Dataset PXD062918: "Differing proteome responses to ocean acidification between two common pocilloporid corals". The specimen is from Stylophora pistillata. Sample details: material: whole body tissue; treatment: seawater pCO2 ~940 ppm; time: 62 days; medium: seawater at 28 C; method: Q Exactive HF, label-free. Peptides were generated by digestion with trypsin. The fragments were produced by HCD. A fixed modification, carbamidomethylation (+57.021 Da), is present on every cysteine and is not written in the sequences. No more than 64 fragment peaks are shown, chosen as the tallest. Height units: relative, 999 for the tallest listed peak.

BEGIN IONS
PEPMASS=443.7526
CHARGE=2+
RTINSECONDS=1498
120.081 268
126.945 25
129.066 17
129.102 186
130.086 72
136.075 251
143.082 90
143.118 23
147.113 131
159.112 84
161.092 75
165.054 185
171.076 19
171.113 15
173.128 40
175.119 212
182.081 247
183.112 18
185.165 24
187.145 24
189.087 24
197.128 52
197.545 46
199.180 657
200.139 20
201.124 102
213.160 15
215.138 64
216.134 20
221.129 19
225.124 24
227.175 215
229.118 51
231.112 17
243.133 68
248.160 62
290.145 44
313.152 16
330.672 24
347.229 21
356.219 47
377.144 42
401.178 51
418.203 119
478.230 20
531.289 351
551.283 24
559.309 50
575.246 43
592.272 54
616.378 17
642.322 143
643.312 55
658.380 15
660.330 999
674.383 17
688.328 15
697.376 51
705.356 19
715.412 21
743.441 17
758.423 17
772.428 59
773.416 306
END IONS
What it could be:
#1 LLELQDR [98%]
Molecular formula: C38H67N11O13; Precursor mass error: -1.5 ppm; Share of listed intensity explained: 55%; From protein: Alpha-2-macroglobulin receptor-associated protein (LRPAP1, A0A2B4RC97); Residues: 68-74
Matched peaks:
mz,ion
660.330,y5
199.180,a2
531.289,y4
773.416,y6
227.175,b2
175.119,y1
642.322,y5-H2O
418.203,y3
243.133,internal LE
215.138,internal LE-CO
643.312,y5-NH3
401.178,y3-NH3
356.219,b3
290.145,y2
330.672,y5 2+
225.124,internal LE-H2O